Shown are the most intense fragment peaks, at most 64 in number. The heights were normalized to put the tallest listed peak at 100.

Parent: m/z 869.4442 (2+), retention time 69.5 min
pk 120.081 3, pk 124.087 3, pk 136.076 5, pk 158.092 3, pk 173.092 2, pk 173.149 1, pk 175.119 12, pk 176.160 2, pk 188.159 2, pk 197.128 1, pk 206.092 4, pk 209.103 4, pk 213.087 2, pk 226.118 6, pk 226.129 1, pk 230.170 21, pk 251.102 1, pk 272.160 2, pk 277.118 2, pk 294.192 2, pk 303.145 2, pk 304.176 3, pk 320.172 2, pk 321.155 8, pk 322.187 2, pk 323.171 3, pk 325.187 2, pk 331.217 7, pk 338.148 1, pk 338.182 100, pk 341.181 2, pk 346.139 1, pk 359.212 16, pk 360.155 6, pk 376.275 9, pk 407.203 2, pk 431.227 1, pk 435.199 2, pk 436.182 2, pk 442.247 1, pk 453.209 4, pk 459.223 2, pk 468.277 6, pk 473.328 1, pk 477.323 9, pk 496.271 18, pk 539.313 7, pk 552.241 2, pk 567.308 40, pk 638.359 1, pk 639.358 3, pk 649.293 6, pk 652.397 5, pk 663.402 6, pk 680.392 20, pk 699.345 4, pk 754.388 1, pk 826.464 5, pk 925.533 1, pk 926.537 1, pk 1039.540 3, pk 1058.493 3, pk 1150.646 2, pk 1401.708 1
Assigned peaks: 120.081: imm F | 136.076: imm Y | 158.092: y1-NH3+ | 175.119: y1+ | 209.103: HA internal | 230.170: intact tag | 320.172: y2-H2O+ | 321.155: y2-NH3+ | 322.187: HAI internal | 331.217: a1+ | 338.182: y2+ | 359.212: b1+ | 360.155: PFD internal | 435.199: y3-H2O+ | 436.182: y3-NH3+ | 453.209: y3+ | 459.223: PFDV internal | 468.277: a2+ | 496.271: b2+ | 539.313: a3+ | 567.308: b3+ | 652.397: a4+ | 680.392: b4+ | 699.345: y5+ | 1039.540: b7+ | 1058.493: y8+
Rank 1: (+229.16)-EHAIPFDVFN(+0.98)YR
Reliability: 99%
PTMs: a TMT 6/10/11-plex tag on the N-terminus and deamidation on N10
Chemical formula: C79[13C]4H117N18[15N]O22
Precursor mass error: +0.8 ppm
Intensity explained: 75%
Bonds covered: 8 of 11
Protein: Hemocyanin type 1 (A0A7R6RYX0)
Measured neutral mass: 1736.874 Da
Order not fixed by the main ion series: P5-D7, V8-F9

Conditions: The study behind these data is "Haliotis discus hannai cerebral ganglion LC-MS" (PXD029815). The sample under study is from Haliotis discus hannai. Experimental condition: run type: fraction series; material: cerebral ganglion; time of day: 00:00 (group D) and 12:00 (group L) mixed in TMT set. enzyme=trypsin. Precursors were fragmented using HCD; instrument: LTQ FT.